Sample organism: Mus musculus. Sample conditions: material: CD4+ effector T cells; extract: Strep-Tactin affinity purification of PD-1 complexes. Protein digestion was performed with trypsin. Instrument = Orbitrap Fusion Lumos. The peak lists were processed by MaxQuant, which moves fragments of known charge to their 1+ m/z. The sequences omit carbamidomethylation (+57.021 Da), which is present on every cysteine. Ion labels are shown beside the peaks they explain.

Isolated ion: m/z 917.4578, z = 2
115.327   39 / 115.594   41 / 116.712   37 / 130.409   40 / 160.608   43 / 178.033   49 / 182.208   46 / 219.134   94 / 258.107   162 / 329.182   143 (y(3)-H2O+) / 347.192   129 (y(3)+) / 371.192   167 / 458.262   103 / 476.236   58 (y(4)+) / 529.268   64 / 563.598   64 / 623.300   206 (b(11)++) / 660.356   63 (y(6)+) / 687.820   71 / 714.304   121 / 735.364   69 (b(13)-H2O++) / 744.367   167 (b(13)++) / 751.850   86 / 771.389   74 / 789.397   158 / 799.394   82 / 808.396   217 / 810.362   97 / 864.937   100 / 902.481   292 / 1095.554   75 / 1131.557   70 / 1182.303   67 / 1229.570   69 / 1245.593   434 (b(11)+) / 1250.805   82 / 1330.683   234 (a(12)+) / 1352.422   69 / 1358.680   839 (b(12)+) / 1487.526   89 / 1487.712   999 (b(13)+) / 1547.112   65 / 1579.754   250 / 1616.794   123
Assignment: TIEEAACSRRALEAEK - 0.90
Elemental formula: C74H128N24O28S; Calculated mass: 1832.9051 Da; Precursor error: -2.2 ppm; Explained intensity: 51%; Source protein: Nestin (Nes, Q6P5H2); Location: 105-120